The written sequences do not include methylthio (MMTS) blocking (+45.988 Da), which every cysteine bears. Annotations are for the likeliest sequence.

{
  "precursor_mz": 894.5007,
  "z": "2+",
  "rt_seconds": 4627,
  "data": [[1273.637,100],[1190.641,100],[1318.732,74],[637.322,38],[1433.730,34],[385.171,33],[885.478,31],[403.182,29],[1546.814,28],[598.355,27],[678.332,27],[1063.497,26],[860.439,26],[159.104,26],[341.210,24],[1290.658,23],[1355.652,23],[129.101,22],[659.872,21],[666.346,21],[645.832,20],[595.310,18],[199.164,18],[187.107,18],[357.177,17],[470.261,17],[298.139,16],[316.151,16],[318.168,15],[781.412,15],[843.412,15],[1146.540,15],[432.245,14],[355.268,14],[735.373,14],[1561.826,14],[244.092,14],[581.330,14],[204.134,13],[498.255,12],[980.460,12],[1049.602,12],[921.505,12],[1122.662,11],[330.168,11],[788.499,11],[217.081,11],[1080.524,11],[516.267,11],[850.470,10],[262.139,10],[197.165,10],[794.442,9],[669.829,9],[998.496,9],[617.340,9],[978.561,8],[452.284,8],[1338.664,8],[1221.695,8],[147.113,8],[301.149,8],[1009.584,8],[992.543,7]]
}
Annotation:
  147.113 y1 +K
  262.139 y2 +D
  432.245 y4 +GL
  595.310 y5 +Y
  666.346 y6 +A
  850.470 y8 +AI
  921.505 y9 +A
  992.543 y10 +A
  1190.641 y12 +PT
  1433.730 y14 +NE
  1546.814 y15 +L
  355.268 b3 +KIL
  598.355 b5 +NE
  1122.662 b11
  129.101 y1-H2O
  452.284 b4-NH3
  581.330 b5-NH3
  357.177 internal-LNE
  470.261 internal-ILNE
Suggested sequence: KILNEPTAAAIAYGLDK (0.99)
Modified residues: none | Monoisotopic mass: 1786.9829 Da | Share of listed intensity explained: 31% | Backbone bonds with an ion: 11 of 16 | Protein: Heat shock protein 70 (POCTA_138.1.T0550047, A0A8S1V648) | Location: 1092-1108 | Neutral mass: 1786.987 Da | Peptide ends: one end was not made by the enzyme

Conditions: Sampled organism(s): Paramecium triaurelia. Experimental condition: strain: 51; material: whole cells; time: about 1.5 h before onset of autogamy; extract: anti-FLAG immunoprecipitation. Digested with trypsin. The mass spectrometer was LTQ Orbitrap Elite.